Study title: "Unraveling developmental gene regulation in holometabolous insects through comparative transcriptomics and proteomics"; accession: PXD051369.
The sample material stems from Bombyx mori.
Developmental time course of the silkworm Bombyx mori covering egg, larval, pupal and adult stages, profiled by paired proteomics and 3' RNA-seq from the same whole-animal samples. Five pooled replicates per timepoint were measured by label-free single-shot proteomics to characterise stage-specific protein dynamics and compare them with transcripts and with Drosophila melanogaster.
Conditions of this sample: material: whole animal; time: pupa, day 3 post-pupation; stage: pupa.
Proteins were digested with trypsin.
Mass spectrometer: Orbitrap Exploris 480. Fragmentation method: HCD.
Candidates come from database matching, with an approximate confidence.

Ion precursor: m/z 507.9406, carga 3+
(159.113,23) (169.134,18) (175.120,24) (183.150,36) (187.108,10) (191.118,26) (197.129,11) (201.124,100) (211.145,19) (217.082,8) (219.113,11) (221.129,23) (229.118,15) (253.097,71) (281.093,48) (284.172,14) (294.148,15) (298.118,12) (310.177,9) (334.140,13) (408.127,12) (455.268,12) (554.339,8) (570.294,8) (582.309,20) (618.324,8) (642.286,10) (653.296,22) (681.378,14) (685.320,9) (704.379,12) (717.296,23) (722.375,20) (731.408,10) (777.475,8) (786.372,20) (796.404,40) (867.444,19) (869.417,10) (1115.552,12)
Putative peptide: VPPIFVNLNEDHK
Confidence in the match: 0.90
Chemical formula: C70H108N18O20; Error: +0.8 ppm; Backbone bonds with an ion: 6 of 12; Species: Bombyx mori; Precursor neutral mass: 1520.800 Da
Fragment matches:
284.172 → y2 +HK
642.286 → y5 +NED
869.417 → y7 +NL
1115.552 → y9 +FV
197.129 → b2 +VP
554.339 → b5 +PIF
169.134 → a2